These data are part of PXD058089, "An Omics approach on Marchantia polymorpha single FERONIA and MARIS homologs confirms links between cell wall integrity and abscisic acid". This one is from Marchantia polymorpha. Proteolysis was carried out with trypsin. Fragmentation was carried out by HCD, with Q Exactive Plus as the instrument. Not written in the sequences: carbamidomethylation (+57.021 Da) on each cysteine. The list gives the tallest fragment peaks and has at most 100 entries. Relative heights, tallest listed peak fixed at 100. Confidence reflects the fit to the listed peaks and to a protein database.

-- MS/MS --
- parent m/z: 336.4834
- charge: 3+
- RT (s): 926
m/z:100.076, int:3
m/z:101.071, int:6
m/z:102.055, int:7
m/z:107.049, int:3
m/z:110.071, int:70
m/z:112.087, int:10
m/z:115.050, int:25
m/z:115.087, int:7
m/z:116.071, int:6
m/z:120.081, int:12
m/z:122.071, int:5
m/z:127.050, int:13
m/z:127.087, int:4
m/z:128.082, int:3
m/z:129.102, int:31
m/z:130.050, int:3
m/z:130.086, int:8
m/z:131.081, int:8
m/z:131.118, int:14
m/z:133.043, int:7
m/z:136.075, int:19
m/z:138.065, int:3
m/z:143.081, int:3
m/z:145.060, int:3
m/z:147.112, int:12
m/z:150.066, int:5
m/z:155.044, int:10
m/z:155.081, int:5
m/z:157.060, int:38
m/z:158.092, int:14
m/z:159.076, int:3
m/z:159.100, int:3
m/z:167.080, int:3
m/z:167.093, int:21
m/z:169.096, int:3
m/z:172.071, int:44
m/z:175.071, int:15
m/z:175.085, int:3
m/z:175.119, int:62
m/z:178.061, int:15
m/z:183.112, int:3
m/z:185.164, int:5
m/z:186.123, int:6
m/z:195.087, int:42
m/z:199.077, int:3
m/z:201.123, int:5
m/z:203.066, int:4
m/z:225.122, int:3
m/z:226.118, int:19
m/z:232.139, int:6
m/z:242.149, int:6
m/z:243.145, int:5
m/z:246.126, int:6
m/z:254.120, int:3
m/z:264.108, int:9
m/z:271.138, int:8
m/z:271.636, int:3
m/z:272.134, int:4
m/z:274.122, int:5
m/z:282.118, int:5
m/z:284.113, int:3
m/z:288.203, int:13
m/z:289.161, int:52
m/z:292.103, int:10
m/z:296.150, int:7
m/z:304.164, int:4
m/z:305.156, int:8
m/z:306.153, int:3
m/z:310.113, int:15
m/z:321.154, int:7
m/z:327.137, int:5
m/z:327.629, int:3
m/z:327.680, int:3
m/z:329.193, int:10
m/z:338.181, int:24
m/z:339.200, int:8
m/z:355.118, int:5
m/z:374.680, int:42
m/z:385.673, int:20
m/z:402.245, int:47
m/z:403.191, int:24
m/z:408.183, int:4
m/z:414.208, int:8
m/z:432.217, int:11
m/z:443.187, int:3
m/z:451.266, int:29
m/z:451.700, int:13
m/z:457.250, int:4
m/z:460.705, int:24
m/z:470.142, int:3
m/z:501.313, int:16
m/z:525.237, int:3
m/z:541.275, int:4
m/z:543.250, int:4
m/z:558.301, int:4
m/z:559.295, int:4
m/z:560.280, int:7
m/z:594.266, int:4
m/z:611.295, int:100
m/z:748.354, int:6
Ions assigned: y(1) +R (175.119), y(2) +Y (338.181), y(3) +L (451.266), y(4) +C (611.295), y(4)++ (306.153), y(5) +H (748.354), y(5)++ (374.680), y(6)++ +G (403.191), y(7)++ +D (460.705), b(2) +SD (203.066), b(4)++ +GH (199.077), y(1)-NH3 (158.092), y(2)-NH3 (321.154), y(4)-NH3 (594.266), y(7)-H2O++ (451.700), a(2) (175.071), DGH internal (310.113), GHC internal (355.118), DGHC internal (470.142), Imm-H (110.071), Imm-R-NH3 (112.087), Imm-C(cam) (133.043), Imm-Y (136.075)
First choice: SDGHCLYR (prob. 0.99)
Mods: only the fixed ones
Elemental formula: C41H62N14O14S
Precursor error: -0.7 ppm
Share of listed intensity explained: 40%
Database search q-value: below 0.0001
Source protein: OTU domain-containing protein (AXG93_2318s1250, A0A176VN84)
Organism: Marchantia polymorpha
Neutral mass: 1006.428 Da
Residues whose order the peaks leave open: none